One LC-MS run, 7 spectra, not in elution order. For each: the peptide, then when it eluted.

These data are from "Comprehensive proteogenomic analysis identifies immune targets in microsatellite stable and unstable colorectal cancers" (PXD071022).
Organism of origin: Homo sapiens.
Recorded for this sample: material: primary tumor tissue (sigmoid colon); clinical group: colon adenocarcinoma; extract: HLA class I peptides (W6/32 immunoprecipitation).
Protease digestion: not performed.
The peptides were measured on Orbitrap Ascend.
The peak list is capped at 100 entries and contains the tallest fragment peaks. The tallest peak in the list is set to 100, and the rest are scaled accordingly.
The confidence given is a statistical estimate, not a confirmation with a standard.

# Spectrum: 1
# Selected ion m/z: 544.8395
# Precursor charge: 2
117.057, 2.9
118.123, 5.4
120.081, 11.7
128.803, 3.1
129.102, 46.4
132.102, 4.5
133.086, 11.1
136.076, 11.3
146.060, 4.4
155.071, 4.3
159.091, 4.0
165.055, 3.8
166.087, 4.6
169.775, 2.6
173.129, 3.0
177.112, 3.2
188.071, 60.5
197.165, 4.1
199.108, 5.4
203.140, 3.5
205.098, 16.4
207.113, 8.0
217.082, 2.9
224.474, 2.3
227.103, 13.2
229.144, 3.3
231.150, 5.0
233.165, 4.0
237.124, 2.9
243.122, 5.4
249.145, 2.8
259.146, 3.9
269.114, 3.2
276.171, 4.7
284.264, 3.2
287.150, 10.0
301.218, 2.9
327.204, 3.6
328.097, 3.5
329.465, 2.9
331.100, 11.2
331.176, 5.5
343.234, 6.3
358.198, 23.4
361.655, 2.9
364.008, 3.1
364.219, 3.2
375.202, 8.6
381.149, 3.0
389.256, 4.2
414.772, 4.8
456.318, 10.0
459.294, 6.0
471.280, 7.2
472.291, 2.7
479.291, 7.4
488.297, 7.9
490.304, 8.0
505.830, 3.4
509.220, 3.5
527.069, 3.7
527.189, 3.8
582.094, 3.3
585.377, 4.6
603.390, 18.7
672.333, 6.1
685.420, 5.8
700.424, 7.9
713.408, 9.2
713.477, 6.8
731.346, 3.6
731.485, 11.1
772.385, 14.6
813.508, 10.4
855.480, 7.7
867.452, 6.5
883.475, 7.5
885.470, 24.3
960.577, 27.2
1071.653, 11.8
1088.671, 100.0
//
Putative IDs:
* KFLTKLPEI (99%)
Fragment ions: 120.081 -> immonium F, 132.102 -> y1, 259.146 -> b2-NH3, 276.171 -> b2, 358.198 -> y3, 389.256 -> b3, 414.772 -> b7^2, 471.280 -> y4, 472.291 -> b4-H2O, 479.291 -> b8^2, 490.304 -> b4, 700.424 -> y6, 713.477 -> b6-H2O, 731.485 -> b6, 813.508 -> y7, 960.577 -> y8, 1088.671 -> p
RT: 81.1 min

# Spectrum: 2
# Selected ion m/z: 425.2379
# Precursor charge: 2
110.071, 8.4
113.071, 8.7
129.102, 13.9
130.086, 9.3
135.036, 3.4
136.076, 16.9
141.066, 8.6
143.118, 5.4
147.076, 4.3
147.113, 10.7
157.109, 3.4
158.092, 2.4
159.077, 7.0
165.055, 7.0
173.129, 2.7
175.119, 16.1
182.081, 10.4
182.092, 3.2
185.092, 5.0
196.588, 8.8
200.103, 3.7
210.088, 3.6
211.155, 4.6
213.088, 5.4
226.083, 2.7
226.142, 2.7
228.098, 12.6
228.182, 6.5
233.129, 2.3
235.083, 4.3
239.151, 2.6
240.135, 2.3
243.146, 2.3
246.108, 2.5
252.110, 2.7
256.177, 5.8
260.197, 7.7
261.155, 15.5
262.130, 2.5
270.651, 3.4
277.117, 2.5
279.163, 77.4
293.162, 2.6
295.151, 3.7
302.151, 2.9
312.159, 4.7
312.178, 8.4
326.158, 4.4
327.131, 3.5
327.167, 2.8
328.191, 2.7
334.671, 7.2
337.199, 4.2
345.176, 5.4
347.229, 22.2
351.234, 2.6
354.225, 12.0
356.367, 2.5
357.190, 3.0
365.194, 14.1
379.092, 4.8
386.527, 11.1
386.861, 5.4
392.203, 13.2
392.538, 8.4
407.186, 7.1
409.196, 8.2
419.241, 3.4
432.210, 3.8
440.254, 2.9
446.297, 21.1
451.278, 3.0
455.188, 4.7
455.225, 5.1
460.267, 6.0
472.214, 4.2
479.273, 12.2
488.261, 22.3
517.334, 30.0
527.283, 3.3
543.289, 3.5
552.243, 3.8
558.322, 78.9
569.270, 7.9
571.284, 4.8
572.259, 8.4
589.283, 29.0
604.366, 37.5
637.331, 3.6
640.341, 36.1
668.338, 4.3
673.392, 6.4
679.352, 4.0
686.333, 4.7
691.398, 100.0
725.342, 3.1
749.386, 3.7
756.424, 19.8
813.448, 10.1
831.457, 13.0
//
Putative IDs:
* GTSSAVSLK (99%)
Fragment ions: 129.102 -> y1-H2O, 130.086 -> y1-NH3, 141.066 -> b2-H2O, 147.113 -> y1, 159.077 -> b2, 228.098 -> b3-H2O, 246.108 -> b3, 260.197 -> y2, 337.199 -> y7-H2O^2, 345.176 -> internal SSAV, 347.229 -> y3, 446.297 -> y4, 517.334 -> y5, 604.366 -> y6, 673.392 -> y7-H2O, 691.398 -> y7
RT: 25.3 min

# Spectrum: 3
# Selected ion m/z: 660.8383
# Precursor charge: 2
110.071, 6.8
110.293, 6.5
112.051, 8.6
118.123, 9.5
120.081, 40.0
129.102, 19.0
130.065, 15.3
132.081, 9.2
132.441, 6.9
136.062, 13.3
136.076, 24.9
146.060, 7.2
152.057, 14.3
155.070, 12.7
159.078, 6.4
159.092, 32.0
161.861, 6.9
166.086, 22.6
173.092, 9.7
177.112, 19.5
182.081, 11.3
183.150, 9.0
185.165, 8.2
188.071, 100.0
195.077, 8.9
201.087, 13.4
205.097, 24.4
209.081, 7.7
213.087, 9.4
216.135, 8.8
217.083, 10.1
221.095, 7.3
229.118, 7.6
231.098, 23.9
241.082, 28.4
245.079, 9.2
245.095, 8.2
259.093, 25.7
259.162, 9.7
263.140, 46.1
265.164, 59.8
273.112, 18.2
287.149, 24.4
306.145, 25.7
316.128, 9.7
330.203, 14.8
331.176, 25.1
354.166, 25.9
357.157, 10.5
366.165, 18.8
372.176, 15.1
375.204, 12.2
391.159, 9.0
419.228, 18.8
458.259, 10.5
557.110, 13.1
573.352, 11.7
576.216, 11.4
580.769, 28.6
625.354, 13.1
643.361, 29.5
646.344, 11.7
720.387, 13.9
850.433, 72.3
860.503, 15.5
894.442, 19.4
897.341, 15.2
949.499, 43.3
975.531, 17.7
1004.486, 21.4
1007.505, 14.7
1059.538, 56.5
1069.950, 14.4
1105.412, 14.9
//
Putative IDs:
* EELVSKELSTW (99%)
Fragment ions: 159.092 -> immonium W, 205.097 -> y1, 231.098 -> a2, 241.082 -> b2-H2O, 259.093 -> b2, 306.145 -> y2, 354.166 -> b3-H2O, 372.176 -> b3, 458.259 -> internal SKEL, 850.433 -> y7, 949.499 -> y8
RT: 88.2 min

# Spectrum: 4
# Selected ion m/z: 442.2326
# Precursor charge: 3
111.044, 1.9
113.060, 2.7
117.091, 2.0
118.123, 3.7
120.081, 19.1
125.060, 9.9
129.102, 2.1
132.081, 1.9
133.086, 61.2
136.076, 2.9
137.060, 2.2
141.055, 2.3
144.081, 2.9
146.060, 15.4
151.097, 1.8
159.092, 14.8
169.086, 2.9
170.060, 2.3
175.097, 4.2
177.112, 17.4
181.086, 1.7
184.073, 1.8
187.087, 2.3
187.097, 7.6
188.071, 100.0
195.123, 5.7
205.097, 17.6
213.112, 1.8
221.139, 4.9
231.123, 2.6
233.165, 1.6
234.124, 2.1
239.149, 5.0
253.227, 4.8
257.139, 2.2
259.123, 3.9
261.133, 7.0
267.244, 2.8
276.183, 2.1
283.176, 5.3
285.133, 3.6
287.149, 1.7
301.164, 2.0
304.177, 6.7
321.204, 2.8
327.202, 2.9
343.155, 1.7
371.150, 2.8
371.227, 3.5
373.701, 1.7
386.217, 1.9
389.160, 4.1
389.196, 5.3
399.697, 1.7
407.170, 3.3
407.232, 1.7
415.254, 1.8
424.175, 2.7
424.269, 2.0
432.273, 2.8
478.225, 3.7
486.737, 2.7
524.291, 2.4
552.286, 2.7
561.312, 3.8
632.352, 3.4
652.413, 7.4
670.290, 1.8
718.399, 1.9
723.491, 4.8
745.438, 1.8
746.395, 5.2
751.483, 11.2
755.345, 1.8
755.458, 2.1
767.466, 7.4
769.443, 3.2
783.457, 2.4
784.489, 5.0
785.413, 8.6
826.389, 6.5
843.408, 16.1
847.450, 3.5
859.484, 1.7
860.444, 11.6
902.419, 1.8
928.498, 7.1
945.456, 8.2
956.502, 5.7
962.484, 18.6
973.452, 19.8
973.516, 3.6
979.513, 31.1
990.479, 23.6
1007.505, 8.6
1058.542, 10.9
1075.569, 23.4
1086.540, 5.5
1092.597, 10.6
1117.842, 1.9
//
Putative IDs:
* RFKEANNFLW (99%)
Fragment ions: 120.081 -> immonium F, 144.081 -> b2-NH3^2, 159.092 -> immonium W, 187.087 -> y1-H2O, 205.097 -> y1, 276.183 -> a2, 287.149 -> b2-NH3, 304.177 -> b2, 373.701 -> b6^2, 432.273 -> b3, 552.286 -> b9-NH3^2, 561.312 -> b4, 632.352 -> b5, 718.399 -> a6, 746.395 -> b6, 843.408 -> b7-NH3, 860.444 -> b7, 979.513 -> a8, 990.479 -> b8-NH3, 1007.505 -> b8
RT: 83.5 min

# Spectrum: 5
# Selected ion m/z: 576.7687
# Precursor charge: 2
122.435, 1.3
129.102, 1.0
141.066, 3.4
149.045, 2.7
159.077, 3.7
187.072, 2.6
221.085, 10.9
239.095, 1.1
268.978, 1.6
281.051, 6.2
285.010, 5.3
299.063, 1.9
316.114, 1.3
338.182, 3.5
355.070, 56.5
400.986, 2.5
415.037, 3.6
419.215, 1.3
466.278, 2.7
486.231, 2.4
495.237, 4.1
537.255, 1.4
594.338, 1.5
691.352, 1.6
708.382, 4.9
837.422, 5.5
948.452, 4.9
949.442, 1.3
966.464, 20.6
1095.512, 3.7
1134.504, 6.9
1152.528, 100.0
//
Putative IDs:
* GEEENQKRY (99%)
Fragment ions: 159.077 -> a2, 187.072 -> b2, 316.114 -> b3, 338.182 -> y2, 419.215 -> y6^2, 466.278 -> y3, 486.231 -> b8^2, 594.338 -> y4, 691.352 -> y5-NH3, 708.382 -> y5, 837.422 -> y6, 948.452 -> y7-H2O, 949.442 -> y7-NH3, 966.464 -> y7, 1095.512 -> y8, 1152.528 -> p
RT: 11.9 min

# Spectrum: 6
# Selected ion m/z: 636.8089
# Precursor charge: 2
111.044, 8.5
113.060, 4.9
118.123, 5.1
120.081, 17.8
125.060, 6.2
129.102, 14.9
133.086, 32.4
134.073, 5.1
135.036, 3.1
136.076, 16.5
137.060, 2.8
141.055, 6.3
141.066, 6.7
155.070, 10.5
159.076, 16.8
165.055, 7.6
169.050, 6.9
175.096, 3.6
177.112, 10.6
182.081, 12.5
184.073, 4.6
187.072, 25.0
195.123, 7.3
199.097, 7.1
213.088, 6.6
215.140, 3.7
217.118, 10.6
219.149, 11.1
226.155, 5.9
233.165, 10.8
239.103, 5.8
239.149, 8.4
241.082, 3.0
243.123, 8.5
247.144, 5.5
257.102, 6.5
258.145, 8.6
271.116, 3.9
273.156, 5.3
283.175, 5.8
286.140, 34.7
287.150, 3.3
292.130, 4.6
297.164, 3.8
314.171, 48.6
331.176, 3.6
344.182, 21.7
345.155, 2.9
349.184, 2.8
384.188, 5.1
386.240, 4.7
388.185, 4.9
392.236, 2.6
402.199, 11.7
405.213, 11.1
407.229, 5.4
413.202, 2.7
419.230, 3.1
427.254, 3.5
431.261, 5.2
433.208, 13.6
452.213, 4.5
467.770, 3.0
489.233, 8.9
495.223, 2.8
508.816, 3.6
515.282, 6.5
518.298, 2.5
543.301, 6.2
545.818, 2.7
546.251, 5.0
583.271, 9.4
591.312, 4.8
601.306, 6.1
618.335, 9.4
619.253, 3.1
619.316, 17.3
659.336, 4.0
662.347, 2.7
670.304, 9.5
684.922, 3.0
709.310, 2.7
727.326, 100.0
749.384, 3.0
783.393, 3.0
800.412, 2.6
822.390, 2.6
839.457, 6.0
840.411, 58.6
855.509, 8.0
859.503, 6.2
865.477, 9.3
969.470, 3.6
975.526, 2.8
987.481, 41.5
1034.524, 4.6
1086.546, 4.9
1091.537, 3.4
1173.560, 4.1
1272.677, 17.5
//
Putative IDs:
* GEVFIGSKESGY (99%)
Fragment ions: 120.081 -> immonium F, 136.076 -> immonium Y, 159.076 -> a2, 182.081 -> y1, 187.072 -> b2, 219.149 -> internal VF-CO, 239.103 -> y2, 247.144 -> internal VF, 258.145 -> a3, 273.156 -> internal GSK, 286.140 -> b3, 386.240 -> internal IGSK, 402.199 -> internal GSKE, 405.213 -> a4, 433.208 -> b4, 583.271 -> y5, 670.304 -> y6, 709.310 -> y7-H2O, 727.326 -> y7, 840.411 -> y8, 969.470 -> y9-H2O, 987.481 -> y9, 1034.524 -> b10, 1086.546 -> y10, 1091.537 -> b11
RT: 59.0 min

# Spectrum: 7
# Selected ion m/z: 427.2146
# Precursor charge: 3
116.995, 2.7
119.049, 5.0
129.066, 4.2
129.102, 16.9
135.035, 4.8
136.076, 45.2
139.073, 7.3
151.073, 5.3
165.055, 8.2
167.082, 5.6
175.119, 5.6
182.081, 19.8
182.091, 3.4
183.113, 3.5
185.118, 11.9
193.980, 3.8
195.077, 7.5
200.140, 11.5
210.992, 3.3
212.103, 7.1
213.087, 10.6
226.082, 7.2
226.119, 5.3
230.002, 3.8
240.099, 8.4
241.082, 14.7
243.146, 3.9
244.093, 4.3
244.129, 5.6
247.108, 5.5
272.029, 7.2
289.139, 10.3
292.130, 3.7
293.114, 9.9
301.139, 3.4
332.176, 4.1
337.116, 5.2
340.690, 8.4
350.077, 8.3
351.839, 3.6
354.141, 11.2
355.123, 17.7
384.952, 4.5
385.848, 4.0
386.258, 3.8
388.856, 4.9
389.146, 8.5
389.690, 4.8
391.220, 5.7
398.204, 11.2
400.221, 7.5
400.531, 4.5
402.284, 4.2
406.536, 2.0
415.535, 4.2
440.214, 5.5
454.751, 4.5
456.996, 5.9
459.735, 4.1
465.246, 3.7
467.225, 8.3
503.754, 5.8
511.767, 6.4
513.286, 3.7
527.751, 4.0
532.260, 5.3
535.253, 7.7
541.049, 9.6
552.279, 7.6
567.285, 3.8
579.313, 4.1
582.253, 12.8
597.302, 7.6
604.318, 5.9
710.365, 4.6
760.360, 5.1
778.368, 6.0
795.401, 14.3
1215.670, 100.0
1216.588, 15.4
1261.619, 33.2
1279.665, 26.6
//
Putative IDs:
* QENIDKKNQY (99%)
Fragment ions: 136.076 -> immonium Y, 182.081 -> y1, 240.099 -> b2-H2O, 241.082 -> b2-NH3, 292.130 -> y2-H2O, 293.114 -> y2-NH3, 332.176 -> y5-NH3^2, 340.690 -> y5^2, 354.141 -> b3-H2O, 355.123 -> b3-NH3, 389.690 -> y6-NH3^2, 398.204 -> y6^2, 454.751 -> y7^2, 467.225 -> b4-H2O, 511.767 -> y8^2, 535.253 -> y4-NH3, 552.279 -> y4, 567.285 -> y9-H2O^2, 582.253 -> b5-H2O, 778.368 -> y6-NH3, 795.401 -> y6
RT: 18.2 min